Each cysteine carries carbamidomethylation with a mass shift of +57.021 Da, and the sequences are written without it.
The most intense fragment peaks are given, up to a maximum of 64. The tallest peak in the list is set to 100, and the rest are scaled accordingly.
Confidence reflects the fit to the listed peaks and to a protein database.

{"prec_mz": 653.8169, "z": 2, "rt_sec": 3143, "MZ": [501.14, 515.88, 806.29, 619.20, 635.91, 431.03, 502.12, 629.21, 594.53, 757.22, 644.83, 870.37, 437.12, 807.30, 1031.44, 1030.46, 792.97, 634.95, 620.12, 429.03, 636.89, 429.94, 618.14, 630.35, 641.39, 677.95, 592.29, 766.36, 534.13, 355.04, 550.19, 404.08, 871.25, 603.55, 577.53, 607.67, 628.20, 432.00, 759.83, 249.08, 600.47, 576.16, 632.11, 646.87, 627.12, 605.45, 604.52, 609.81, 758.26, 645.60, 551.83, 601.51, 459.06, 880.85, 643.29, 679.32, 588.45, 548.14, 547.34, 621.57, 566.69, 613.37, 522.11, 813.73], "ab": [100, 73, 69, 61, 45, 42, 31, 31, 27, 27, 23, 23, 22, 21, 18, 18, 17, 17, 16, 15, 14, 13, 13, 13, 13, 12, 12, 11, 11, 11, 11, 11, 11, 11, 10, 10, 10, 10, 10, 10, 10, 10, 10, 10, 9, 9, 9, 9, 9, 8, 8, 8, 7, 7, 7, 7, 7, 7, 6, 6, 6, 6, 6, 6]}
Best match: YLCIQQPPCK (confidence 99%)
Mods: only the fixed ones
Elemental formula: C57H91N15O16S2
Calculated monoisotopic mass: 1305.6210 Da
Precursor error: -1.3 ppm
Backbone bonds with an ion: 6 of 9
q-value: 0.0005
Neutral mass: 1305.619 Da
Peak assignments: 404.08: y3, 501.14: y4, 629.21: y5, 757.22: y6, 870.37: y7, 1030.46: y8, 515.88: y8++, 437.12: b3, 550.19: b4, 806.29: b6, 249.08: a2, 522.11: a4, 644.83: parent-H2O++, 502.12: y4 iso1, 630.35: y5 iso1, 758.26: y6 iso1, 807.30: b6 iso1, 871.25: y7 iso1

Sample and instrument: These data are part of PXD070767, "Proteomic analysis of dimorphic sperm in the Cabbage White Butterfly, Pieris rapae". Taxon: Pieris rapae rapae. The study characterizes the sperm proteome of the Cabbage White butterfly, comparing fertilizing eupyrene sperm with anucleate apyrene sperm. Sperm morphs were separated by panning from wild-caught adult males, pooled three males per biological replicate (six per morph), and analyzed label-free with technical replicates. Enzyme used for proteolysis: trypsin. For these measurements the instrument was Orbitrap Fusion Lumos and fragmentation was done by CID. Fragments were measured at unit resolution, so match them within 0.5 m/z.